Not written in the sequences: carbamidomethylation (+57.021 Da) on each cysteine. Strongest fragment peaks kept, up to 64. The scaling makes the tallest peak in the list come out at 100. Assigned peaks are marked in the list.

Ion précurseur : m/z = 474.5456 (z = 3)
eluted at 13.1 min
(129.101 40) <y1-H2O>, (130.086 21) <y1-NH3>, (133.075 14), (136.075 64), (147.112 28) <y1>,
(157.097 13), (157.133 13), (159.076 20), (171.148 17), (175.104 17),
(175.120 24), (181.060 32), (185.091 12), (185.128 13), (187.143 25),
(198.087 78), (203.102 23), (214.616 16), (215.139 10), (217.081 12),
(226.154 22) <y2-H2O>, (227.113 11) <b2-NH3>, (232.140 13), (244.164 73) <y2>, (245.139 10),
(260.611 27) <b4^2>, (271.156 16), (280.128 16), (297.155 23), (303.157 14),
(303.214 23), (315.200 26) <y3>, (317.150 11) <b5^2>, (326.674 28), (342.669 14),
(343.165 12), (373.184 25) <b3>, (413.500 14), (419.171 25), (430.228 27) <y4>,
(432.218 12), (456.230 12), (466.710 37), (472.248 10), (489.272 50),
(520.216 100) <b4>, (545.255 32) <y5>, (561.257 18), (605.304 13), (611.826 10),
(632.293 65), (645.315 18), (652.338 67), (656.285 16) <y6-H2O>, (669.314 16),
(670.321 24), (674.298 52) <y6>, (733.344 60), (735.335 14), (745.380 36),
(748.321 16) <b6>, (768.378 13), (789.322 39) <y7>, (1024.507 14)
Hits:
#1 SREM(+15.99)LDEDDAPK, probability 99%
Modified residues: oxidation on M4 | Elemental formula: C56H92N16O25S | Precursor mass error: +0.7 ppm | Share of listed intensity explained: 34% | Bonds covered: 9 of 11 | Observed mass: 1420.615 Da | Order not fixed by the main ion series: S1-E3

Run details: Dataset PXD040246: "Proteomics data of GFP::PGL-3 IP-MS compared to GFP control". The sample derives from Caenorhabditis elegans. Recorded for this sample: material: embryos; treatment: heat stress (26 °C); extract: GFP-Trap immunoprecipitation. Digestion enzyme: trypsin. Fragmentation was carried out by HCD, with Orbitrap Exploris 480 as the instrument.